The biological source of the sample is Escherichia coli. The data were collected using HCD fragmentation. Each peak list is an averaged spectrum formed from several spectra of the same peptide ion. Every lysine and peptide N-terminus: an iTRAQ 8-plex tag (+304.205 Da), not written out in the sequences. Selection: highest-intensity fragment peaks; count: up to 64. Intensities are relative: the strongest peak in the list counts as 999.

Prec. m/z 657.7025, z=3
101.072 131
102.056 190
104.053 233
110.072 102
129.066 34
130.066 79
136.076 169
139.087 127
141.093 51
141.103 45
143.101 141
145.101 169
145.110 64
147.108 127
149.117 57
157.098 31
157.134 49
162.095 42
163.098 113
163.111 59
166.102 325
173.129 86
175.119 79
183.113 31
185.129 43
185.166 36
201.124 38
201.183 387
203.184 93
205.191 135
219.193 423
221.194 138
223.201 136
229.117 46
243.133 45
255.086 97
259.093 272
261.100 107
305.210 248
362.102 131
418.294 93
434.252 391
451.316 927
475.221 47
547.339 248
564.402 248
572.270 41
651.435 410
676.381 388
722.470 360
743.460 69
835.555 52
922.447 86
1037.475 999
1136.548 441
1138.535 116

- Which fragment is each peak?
  102.056,imm(E)
104.053,imm(M)
157.134,int(IA-CO)
173.129,int(SL-CO)
183.113,int(SL-H2O)
185.129,int(IA)
201.124,int(SL)
243.133,int(LE)
305.210,cleaved tag
362.102,int(MDD)
434.252,b1
451.316,y1
547.339,b2
564.402,y2
651.435,y3
676.381,b3
722.470,y4
835.555,y5
922.447,b5
1037.475,b6
1136.548,b7

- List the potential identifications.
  {"ELEMDDVIASLK": "near certain"}

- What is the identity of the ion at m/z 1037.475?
  The peak at m/z 1037.475 belongs to b6, i.e. the first 6 residues (ELEMDD), charge 1+.

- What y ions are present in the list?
  y1, y2, y3, y4 and y5.

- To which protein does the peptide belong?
  HTH-type transcriptional regulator SgrR (sgrR, P33595), residues 195 to 206.